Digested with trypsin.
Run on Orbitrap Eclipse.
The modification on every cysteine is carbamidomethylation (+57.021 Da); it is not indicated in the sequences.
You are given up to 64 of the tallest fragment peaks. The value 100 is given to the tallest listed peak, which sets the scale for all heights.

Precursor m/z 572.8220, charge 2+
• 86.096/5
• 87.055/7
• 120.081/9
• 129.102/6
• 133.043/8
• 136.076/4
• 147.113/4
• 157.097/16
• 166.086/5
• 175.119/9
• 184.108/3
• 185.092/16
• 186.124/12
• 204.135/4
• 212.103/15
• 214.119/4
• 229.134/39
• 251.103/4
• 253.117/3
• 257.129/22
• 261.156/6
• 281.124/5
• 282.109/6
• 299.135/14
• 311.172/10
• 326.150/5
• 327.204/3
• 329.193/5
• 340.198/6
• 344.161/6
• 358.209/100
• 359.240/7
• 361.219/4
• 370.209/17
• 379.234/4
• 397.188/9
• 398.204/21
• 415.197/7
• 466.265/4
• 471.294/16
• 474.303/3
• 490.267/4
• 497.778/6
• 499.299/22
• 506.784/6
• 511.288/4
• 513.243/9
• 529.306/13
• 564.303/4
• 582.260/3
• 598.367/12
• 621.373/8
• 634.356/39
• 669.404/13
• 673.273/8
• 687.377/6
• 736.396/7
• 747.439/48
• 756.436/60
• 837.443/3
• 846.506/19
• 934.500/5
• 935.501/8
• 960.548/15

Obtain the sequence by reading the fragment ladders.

The neutral mass of the precursor (m/z 572.8220, 2+) is 1143.629 Da.

Start at 19.018 (water plus a proton) and follow the y series from the C-terminus:
y1 147.113: +128.095 = K
y2 204.135: +57.022 = G
y3 261.156: +57.021 = G
y4 358.209: +97.053 = P
y5 471.294: +113.085 = L/I
y6 634.356: +163.062 = Y
y7 747.439: +113.083 = L/I
y8 846.506: +99.067 = V
y9 960.548: +114.042 = N
From the final y ion to the full peptide (MH+): 184.09 = a gap that could be P + S

b series from the N-terminal end, starting value H+ (1.007):
b2 185.092: +184.085 = a gap that could be P + S
b3 299.135: +114.043 = N
b4 398.204: +99.069 = V
b5 511.288: +113.084 = L/I

Putting the steps together: <gap 184.085>NVLYLPGGK. This is not a full sequence. L is written for L/I.

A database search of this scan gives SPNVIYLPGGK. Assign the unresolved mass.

- SP: calculated 184.085, observed 184.085
Calculated mass 1143.629 Da; observed 1143.629 Da.

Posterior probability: 0.99
Peak labels:
147.113 y1
204.135 y2
261.156 y3
358.209 y4
471.294 y5
634.356 y6
747.439 y7
846.506 y8
960.548 y9
529.306 y10²⁺
185.092 b2
299.135 b3
398.204 b4
511.288 b5
129.102 y1-H2O
186.124 y2-H2O
340.198 y4-H2O
281.124 b3-H2O
282.109 b3-NH3
157.097 a2
370.209 a4
184.108 internal-PN-CO
212.103 internal-PN
214.119 internal-NV
311.172 internal-PNV
327.204 internal-NVI
490.267 internal-NVIY
86.096 L/I immonium
87.055 N immonium
136.076 Y immonium